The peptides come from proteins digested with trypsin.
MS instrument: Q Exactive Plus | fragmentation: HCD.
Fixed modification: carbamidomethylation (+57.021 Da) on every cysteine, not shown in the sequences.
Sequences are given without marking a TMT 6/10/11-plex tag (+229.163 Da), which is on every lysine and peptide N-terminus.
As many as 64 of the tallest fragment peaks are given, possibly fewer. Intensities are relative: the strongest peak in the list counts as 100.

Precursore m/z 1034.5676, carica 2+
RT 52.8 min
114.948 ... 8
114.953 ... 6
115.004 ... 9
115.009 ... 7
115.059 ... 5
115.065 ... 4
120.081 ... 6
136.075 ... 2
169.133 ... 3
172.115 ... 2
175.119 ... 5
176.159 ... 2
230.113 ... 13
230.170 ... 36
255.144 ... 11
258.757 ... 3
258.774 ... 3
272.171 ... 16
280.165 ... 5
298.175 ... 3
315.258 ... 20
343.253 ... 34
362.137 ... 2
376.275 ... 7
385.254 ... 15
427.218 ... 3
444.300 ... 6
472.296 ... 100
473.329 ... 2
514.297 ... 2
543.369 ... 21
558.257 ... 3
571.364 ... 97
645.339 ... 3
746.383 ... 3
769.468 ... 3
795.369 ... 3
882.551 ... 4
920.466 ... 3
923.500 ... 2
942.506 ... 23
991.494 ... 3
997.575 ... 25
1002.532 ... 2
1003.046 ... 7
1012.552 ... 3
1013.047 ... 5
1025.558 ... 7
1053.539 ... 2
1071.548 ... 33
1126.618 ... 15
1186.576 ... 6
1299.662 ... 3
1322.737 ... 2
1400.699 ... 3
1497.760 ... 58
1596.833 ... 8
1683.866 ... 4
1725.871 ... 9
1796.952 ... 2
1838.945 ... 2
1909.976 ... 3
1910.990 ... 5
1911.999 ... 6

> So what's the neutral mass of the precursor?
The calculation (m/z − 1.00728) × 2 returns 2067.121 Da.

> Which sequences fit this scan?
1. IEVPTLDEPVTMEIPR, almost certain, 99%

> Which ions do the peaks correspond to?
b2 (472.30) | b3 (571.36) | y13 (1497.76) | tag ion (230.17) | b1 (343.25) | y9 (1071.55) | b7 (997.58) | y8 (942.51) | a3 (543.37) | a1 (315.26) | y2 (272.17) | b8 (1126.62) | y3 (385.25) | y2-17 (255.14) | y15 (1725.87) | y14 (1596.83) | parent-18^2 (1025.56) | a2 (444.30) | y10 (1186.58) | y1 (175.12) | internal-VPT-18 (280.17) | b13 (1683.87) | b6 (882.55) | y11 (1299.66) | b5 (769.47) | internal-VPT (298.18) | internal-PVTME (558.26) | internal-EVPT (427.22) | y12 (1400.70) | y6 (746.38) | y5 (645.34) | b14 (1796.95) | b10 (1322.74) | internal-TME (362.14) | y9-18 (1053.54) | y4 (514.30)

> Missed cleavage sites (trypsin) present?
Missed sites: 0.